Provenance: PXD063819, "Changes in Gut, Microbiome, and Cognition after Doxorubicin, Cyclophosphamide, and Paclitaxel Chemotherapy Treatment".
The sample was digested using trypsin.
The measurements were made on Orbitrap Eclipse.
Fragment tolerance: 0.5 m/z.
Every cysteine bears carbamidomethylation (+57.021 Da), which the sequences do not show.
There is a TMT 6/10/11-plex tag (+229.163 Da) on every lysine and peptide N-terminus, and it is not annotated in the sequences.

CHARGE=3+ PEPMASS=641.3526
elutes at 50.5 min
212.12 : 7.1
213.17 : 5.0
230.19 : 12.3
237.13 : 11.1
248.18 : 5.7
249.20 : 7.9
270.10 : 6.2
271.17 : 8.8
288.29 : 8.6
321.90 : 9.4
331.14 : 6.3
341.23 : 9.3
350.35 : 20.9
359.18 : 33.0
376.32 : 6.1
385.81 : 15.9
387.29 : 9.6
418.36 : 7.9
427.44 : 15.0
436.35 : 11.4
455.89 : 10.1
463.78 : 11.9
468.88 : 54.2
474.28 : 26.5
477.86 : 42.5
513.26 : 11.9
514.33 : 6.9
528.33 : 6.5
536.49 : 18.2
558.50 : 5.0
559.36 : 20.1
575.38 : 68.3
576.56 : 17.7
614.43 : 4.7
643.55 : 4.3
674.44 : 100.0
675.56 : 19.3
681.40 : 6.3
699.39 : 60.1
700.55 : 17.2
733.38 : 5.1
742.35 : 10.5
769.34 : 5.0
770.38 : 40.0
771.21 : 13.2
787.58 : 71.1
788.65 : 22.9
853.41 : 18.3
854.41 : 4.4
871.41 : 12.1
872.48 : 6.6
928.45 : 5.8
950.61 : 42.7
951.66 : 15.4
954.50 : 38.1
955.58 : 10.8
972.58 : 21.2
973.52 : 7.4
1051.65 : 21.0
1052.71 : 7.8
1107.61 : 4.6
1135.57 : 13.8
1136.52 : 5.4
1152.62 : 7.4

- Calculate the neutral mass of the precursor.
  Subtract 1.00728 from the m/z and multiply the result by 3: 1921.036 Da.

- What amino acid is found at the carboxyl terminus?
  Arginine (R).

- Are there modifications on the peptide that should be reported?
  Negative.

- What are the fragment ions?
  [(288.29, "y2 +LR"), (387.29, "y3 +V"), (474.28, "y4 +S"), (575.38, "y5 +T"), (674.44, "y6 +V"), (787.58, "y7 +L"), (950.61, "y8 +Y"), (1051.65, "y9 +T"), (1152.62, "y10 +T"), (359.18, "b1 +E"), (513.26, "b3 +PG"), (321.90, "b4^2 +E"), (699.39, "b5 +G"), (350.35, "b5^2"), (770.38, "b6 +A"), (871.41, "b7 +T"), (436.35, "b7^2"), (972.58, "b8 +T"), (1135.57, "b9 +Y"), (271.17, "y2-NH3"), (681.40, "b5-H2O"), (853.41, "b7-H2O"), (954.50, "b8-H2O"), (477.86, "b8-H2O^2"), (559.36, "b9-H2O^2"), (614.43, "a4"), (576.56, "y5 iso1"), (675.56, "y6 iso1"), (700.55, "b5 iso1"), (771.21, "b6 iso1"), (788.65, "y7 iso1"), (854.41, "b7-H2O iso1"), (872.48, "b7 iso1"), (951.66, "y8 iso1"), (955.58, "b8-H2O iso1"), (973.52, "b8 iso1"), (1052.71, "y9 iso1"), (1136.52, "b9 iso1")]

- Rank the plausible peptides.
  EPGEGATTYLVTSVLR
Reliability: 0.99
Alternatives: none

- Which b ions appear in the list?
  b1, b3, b4, b5, b6, b7, b8 and b9.

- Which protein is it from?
  Ig alpha chain C region (P01878), residues 275 to 290 (not unique: other genes encoding it, 5).

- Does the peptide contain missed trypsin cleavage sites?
  Count: 0.